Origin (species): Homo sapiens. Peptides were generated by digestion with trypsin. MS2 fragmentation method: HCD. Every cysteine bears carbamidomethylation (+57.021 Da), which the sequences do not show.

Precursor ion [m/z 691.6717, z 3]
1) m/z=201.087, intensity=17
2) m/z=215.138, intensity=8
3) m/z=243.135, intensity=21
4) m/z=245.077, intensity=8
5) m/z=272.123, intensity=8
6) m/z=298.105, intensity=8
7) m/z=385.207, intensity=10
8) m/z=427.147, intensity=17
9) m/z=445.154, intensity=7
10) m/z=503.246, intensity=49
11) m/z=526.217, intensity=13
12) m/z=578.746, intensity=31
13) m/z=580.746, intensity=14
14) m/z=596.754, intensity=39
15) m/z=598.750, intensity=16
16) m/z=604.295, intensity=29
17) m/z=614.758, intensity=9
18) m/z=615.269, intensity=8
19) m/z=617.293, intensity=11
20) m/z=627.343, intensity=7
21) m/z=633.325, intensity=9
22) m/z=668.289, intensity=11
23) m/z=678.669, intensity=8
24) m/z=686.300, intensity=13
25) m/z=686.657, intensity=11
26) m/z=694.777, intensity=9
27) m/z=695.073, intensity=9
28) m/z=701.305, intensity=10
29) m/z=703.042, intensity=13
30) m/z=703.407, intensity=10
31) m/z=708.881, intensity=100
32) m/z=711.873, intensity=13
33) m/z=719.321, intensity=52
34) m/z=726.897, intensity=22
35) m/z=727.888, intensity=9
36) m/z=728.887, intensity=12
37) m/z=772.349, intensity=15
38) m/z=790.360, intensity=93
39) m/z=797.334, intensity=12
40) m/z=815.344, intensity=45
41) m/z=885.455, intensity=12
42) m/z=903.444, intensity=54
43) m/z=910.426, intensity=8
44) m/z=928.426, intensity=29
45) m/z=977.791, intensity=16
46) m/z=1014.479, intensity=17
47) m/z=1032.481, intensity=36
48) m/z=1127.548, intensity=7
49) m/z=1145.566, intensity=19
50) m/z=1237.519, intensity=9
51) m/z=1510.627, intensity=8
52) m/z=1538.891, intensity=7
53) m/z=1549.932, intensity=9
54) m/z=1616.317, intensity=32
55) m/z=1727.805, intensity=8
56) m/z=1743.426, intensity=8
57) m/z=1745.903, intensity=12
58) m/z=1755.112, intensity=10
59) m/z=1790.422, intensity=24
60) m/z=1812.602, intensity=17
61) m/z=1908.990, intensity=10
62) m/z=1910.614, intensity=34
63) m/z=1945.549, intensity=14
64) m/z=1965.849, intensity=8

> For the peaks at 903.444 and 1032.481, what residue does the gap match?
The step is 129.037; glutamate (E) has residue mass 129.043 and matches it.

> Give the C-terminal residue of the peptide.
K, that is, lysine.

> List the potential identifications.
EDAQ(deam)VAAEILEIADTPSGDK, probability 99%

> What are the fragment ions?
y8 = 790.360, y9 = 903.444, y7 = 719.321, y5 = 503.246, b8 = 815.344, y10 = 1032.481, y6 = 604.295, b9 = 928.426, EI internal = 243.135, y11 = 1145.566, AQ(deam) internal = 201.087, b4-18 = 427.147, y10-18 = 1014.479, y8-18 = 772.349, b7 = 686.300, b5-18 = 526.217, b8-18 = 797.334, b7-18 = 668.289, y7-18 = 701.305, AAEI internal = 385.207, b9-18 = 910.426, b2 = 245.077, b6 = 615.269, AAE internal = 272.123, EI-28 internal = 215.138, b3-18 = 298.105, b4 = 445.154, y11-18 = 1127.548

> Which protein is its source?
Annexin A6 (ANXA6, P08133), residues 521 to 540.